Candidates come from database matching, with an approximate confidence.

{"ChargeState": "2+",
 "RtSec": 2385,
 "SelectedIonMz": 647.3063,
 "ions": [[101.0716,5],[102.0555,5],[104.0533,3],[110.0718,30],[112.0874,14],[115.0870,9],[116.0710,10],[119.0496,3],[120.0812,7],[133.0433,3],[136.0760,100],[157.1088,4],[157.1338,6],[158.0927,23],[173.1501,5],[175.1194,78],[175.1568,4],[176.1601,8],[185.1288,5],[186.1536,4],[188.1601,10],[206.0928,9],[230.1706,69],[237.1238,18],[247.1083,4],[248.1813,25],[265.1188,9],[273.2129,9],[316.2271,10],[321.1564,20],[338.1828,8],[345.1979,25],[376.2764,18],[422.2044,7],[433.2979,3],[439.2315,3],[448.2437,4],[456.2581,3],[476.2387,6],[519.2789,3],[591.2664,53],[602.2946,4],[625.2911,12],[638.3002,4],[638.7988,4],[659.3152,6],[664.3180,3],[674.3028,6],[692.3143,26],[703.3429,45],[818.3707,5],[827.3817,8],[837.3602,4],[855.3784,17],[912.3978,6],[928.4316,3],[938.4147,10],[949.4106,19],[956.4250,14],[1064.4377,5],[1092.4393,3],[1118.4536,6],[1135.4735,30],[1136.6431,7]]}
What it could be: {"[TMT6plex]-DMDTYTYR": "99%"}
Molecular formula: C53[13C]4H85N12[15N]O19S
Theoretical neutral mass: 1292.5910 Da
Error: +5.4 ppm
Explained intensity: 70%
Cleavages seen: 7 of 7
Source protein: Methylmalonate-semialdehyde/malonate-semialdehyde dehydrogenase [acylating], mitochondrial (ALDH6A1, I3IWX9)
Protein positions: 156-163
Taxon: Oreochromis niloticus
Observed mass: 1292.598 Da
Annotation: 104.0533 = imm(M), 112.0874 = imm(R-NH3), 136.0760 = imm(Y), 157.1088 = y1-H2O, 158.0927 = y1-NH3, 175.1194 = y1, 230.1706 = whole tag, 237.1238 = internal TY-CO, 247.1083 = internal TY-H2O, 265.1188 = internal TY, 321.1564 = y2-NH3, 338.1828 = y2, 345.1979 = b1, 422.2044 = y3-NH3, 439.2315 = y3, 448.2437 = a2, 476.2387 = b2, 591.2664 = b3, 602.2946 = y4, 638.3002 = prec-H2O^2, 638.7988 = prec-H2O^2 M+1, 664.3180 = a4, 674.3028 = b4-H2O, 692.3143 = b4, 703.3429 = y5, 818.3707 = y6, 827.3817 = a5, 837.3602 = b5-H2O, 855.3784 = b5, 928.4316 = a6, 938.4147 = b6-H2O, 949.4106 = y7, 956.4250 = b6

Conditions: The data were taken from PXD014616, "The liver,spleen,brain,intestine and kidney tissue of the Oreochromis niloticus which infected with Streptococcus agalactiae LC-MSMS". The analysed material came from Oreochromis niloticus niloticus. The sample: fraction: 5. The proteins were cleaved with trypsin. Spectra were acquired by HCD fragmentation; the instrument was Q Exactive.